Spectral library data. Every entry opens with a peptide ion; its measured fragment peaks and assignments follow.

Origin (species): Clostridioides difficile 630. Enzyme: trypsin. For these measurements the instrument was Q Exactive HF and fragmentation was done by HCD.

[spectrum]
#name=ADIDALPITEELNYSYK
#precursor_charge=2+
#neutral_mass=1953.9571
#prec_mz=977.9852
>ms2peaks
120.081 5;
136.076 5 [Y immonium];
150.736 4;
183.150 7;
185.129 5 [int(AL)];
187.072 14 [b2+];
201.123 6 [int(DI-CO)];
229.118 12 [int(DI)];
255.134 9;
258.109 6;
300.156 40 [b3+];
344.146 8 [int(DID)];
368.220 5;
371.192 12;
373.136 26;
397.209 6 [y3+];
415.183 23 [b4+];
458.223 8 [a5+];
468.212 6 [b5-H2O+];
483.245 10;
486.219 47 [b5+];
528.269 5;
554.284 9;
560.274 5 [y4+];
570.280 9 [int(PITEE)];
571.307 5 [a6+];
599.303 9 [b6+];
674.315 10 [y5+];
683.362 6 [int(PITEEL)];
787.401 8 [y6+];
797.406 5;
916.446 8 [y7+];
960.469 8;
1045.493 6 [y8+];
1146.531 19 [y9+];
1259.621 4 [y10+];
1338.650 5 [y11-H2O+];
1339.654 6 [y11-NH3+];
1356.670 100 [y11+];
1469.744 6 [y12+]
Match confidence: 99%

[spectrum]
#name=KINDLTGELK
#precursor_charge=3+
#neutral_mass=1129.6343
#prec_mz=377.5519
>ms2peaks
102.056 9 [E immonium];
104.053 6;
120.081 18;
129.102 87 [y1-H2O+];
130.087 32 [y1-NH3+];
136.075 5;
147.113 41 [y1+];
159.077 19 [int(TG)];
187.071 5 [int(GE)];
187.143 3 [int(LT-CO)];
197.128 5 [int(LT-H2O)];
197.165 15;
210.198 16;
215.139 4 [int(LT)];
224.177 4 [b2-H2O+];
233.164 3;
234.169 11;
242.187 11 [b2+];
260.197 57 [y2+];
288.119 37 [int(TGE)];
313.151 5;
339.202 10 [b3-NH3+];
343.162 12 [int(IND)];
356.228 10 [b3+];
371.229 4 [y3-H2O+];
401.205 3 [int(LTGE)];
408.228 3;
425.249 5;
426.237 3;
443.262 5 [a4+];
446.262 59 [y4+];
453.249 9 [b4-H2O+];
454.234 12 [b4-NH3+];
471.258 100 [b4+];
529.301 4 [y5-H2O+];
539.317 4;
547.309 61 [y5+];
584.341 5 [b5+];
836.418 4;
871.458 3 [b8+]
Match confidence: 99%

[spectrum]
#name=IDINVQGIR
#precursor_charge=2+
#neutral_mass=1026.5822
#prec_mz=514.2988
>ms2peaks
101.609 2;
110.071 7;
129.102 3;
157.134 3;
158.093 6 [y1-NH3+];
175.119 22 [y1+];
183.113 19;
186.124 5 [int(NV-CO)];
200.139 2 [int(IN-CO)];
201.124 39 [a2+];
214.119 3 [int(NV)];
228.135 18 [int(IN)];
229.119 43 [b2+];
229.143 2;
288.202 2 [y2+];
327.204 3 [int(INV)];
328.199 3 [y3-NH3+];
342.206 2 [b3+];
343.162 9 [int(DIN)];
345.225 25 [y3+];
411.226 6;
439.224 2 [b4-NH3+];
442.229 2 [int(DINV)];
455.270 5 [y4-H2O+];
456.250 10 [b4+];
473.284 45 [y4+];
555.316 3 [b5+];
572.352 45 [y5+];
582.334 2;
669.364 13 [y6-NH3+];
686.396 100 [y6+];
686.507 2;
697.363 12;
782.454 3 [y7-NH3+];
799.479 70 [y7+];
810.447 2;
897.482 10 [y8-NH3+];
914.505 85 [y8+];
914.716 2;
925.457 5
Match confidence: 99%